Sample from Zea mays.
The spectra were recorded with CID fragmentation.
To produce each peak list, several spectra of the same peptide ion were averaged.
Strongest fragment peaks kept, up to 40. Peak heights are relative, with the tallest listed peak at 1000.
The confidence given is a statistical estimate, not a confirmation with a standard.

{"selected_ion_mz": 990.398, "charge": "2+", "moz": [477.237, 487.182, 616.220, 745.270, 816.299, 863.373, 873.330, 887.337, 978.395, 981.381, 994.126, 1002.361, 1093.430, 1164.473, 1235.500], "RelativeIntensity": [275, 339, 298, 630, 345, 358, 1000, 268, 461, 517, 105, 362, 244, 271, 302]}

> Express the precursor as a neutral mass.
Mass (neutral) 1978.781 Da, computed as (m/z − 1.00728) × 2.

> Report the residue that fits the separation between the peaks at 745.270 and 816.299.
The residue mass of alanine (A) is 71.037, which matches the gap of 71.029.

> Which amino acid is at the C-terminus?
Lysine, K.

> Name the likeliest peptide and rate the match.
  YAHDEEAADDQEESGWK, probability 99%

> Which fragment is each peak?
y4	477.237
b4	487.182
b5	616.220
b6	745.270
b7	816.299
y7	863.373
y15^2	873.330
b8	887.337
y8	978.395
parent-18^2	981.381
b9	1002.361
y9	1093.430
y10	1164.473
y11	1235.500

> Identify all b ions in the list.
b4, b5, b6, b7, b8 and b9.